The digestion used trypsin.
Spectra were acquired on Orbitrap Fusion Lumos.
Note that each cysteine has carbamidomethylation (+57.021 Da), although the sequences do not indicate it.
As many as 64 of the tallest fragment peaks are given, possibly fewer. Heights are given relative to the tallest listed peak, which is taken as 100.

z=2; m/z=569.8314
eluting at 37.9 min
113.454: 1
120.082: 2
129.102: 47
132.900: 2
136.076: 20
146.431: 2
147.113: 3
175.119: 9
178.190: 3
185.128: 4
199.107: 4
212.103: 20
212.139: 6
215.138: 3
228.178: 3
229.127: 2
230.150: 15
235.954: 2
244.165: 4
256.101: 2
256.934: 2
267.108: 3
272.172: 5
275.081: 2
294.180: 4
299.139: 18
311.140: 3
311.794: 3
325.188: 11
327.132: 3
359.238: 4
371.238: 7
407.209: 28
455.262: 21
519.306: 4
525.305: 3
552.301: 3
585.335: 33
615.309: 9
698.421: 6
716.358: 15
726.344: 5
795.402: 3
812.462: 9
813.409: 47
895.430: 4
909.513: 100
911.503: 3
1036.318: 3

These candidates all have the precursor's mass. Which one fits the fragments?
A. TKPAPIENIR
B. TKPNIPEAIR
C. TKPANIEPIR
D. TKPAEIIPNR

The answer is B. Number of matched b and y ions: 6 for A, 9 for B, 6 for C and 6 for D.

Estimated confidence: 0.99
Peaks accounted for:
175.119 → y1
359.238 → y3
585.335 → y5
698.421 → y6
812.462 → y7
909.513 → y8
455.262 → y8++
519.306 → y9++
230.150 → b2
212.139 → b2-H2O
185.128 → internal-AI
212.103 → internal-PN
325.188 → internal-PNI